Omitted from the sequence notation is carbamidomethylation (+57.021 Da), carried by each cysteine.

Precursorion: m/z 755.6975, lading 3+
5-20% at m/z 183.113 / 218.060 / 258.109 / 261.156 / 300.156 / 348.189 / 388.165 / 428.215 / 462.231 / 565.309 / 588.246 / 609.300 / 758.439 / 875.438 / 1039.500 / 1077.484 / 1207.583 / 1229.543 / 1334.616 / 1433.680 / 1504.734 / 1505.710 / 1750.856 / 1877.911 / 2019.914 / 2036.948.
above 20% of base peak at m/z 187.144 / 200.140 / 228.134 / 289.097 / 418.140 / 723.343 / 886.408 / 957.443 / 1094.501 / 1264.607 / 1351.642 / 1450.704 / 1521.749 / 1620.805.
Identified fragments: a(2)+ (200.140), y(12)+ (1351.642), y(14)+ (1521.749), y(9)+ (1094.501), y(8)+ (957.443), y(13)+ (1450.704), y(15)+ (1620.805), internal CGA (289.097), y(7)+ (886.408), internal CGAE (418.140), y(11)+ (1264.607), b(2)+ (228.134), y(6)+ (723.343), y(12)-NH3+ (1334.616), y(18)+ (1877.911), internal CG (218.060), b(3)+ (388.165), internal GAE (258.109), y(14)-NH3+ (1504.734), y(3)+ (348.189), y(9)-NH3+ (1077.484), internal AEV (300.156), y(4)+ (462.231), y(5)+ (609.300), y(10)+ (1207.583), y(16)++ (875.438), y(2)+ (261.156), y(13)-NH3+ (1433.680)
Match: NICGAEVAVSGLHAYNFNSNK (0.99)
Elemental formula: C97H149N29O32S; Monoisotopic mass: 2264.0644 Da; Precursor mass error: +2.8 ppm; Backbone bonds with an ion: 17 of 20; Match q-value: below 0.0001; Protein match: Uncharacterized protein (FUT82_15435, A0A0B7GUU1)

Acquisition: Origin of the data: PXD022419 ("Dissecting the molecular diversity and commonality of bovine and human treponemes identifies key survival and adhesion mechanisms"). Sample details: organism: Treponema phagedenis; material: cell pellet. The protein sample was treated with trypsin for digestion. Instrument for these spectra: Q Exactive.